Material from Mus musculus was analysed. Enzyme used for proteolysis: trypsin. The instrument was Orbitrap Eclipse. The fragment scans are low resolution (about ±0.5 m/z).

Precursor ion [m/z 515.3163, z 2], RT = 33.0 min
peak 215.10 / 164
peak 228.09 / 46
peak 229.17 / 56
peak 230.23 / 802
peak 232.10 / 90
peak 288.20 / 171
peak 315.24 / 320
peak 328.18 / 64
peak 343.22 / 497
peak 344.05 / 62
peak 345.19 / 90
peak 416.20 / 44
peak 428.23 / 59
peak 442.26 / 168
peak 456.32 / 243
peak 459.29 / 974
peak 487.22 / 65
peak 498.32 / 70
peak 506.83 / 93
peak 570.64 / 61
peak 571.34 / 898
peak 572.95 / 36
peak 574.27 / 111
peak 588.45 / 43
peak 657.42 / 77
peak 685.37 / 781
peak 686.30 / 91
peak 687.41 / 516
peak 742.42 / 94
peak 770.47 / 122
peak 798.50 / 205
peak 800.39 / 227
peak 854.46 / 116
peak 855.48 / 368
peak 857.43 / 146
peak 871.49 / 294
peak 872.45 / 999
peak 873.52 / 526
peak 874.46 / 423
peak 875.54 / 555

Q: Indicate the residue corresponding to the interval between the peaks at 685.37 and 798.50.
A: Difference 113.13, in line with leucine or isoleucine (L/I) (residue mass 113.08).

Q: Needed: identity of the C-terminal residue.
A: It is arginine (R).

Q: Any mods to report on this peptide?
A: Yes, list a TMT 6/10/11-plex tag on the N-terminus.

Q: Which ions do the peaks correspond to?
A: 215.10 -> y2-NH3 | 230.23 -> y4 2+ | 232.10 -> y2 | 315.24 -> a1 | 328.18 -> y3-NH3 | 343.22 -> b1 | 345.19 -> y3 | 428.23 -> a2 | 442.26 -> y4-NH3 | 456.32 -> b2 | 459.29 -> y4 | 571.34 -> b3 | 574.27 -> y5 | 657.42 -> a4 | 685.37 -> b4 | 686.30 -> b4 iso1 | 687.41 -> y6 | 770.47 -> a5 | 798.50 -> b5 | 855.48 -> b6

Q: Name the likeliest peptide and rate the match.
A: (+229.16)-ILDNLGR, 99%